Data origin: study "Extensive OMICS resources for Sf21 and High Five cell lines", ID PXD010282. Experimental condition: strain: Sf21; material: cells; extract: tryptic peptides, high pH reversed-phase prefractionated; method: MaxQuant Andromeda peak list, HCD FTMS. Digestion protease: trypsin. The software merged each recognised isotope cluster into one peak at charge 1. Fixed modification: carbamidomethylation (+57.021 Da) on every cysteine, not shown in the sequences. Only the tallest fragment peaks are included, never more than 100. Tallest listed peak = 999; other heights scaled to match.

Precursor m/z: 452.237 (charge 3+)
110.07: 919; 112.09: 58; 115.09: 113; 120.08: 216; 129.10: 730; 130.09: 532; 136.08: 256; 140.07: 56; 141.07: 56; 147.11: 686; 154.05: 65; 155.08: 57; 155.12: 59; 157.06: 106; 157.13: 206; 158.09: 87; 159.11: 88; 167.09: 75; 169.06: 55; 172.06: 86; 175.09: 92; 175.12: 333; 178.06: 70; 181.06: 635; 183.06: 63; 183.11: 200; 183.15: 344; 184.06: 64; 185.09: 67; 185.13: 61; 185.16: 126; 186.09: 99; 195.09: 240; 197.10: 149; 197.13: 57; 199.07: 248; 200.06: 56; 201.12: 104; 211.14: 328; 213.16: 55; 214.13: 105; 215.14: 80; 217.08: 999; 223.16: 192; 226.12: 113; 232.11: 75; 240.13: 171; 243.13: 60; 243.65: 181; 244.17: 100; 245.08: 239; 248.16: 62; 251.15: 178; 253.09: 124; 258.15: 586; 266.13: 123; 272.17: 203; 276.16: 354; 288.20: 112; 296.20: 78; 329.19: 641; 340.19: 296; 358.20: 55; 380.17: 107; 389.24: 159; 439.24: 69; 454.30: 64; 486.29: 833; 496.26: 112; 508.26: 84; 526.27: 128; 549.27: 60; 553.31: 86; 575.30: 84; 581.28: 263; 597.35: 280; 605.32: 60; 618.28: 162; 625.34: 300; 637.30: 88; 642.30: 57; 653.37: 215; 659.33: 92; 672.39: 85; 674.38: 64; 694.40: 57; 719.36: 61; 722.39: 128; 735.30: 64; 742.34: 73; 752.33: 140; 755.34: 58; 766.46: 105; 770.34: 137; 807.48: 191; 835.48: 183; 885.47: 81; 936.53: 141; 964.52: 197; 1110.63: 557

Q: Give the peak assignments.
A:
- y1, 147.11
- y2, 276.16
- y3, 389.24
- y4, 486.29
- y4++, 243.65
- y10, 1110.63
- b2, 245.08
- b7, 770.34
- y1-H2O, 129.10
- y1-NH3, 130.09
- y2-H2O, 258.15
- b7-H2O, 752.33
- a2, 217.08
- a7, 742.34
- int. PLE, 340.19
- int. GRPQ, 439.24
- imm(R-NH3), 112.09

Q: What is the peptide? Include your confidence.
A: DEGRPQSVPLEK
Confidence in the match: almost certain, 99%
Runners-up: n/a

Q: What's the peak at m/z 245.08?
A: At m/z 245.08 the ion is b2, which denotes the first 2 residues (DE), charge 1+.

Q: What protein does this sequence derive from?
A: Cyclin-G-associated kinase (LOC118262157, A0A9R0E2S4, Spodoptera frugiperda), residues 945 to 956; it is shared, with other genes numbering 1.

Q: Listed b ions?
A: b2 and b7.

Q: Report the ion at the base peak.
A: The peak at m/z 217.08 belongs to a2, i.e. the first 2 residues (DE), charge 1+, minus CO.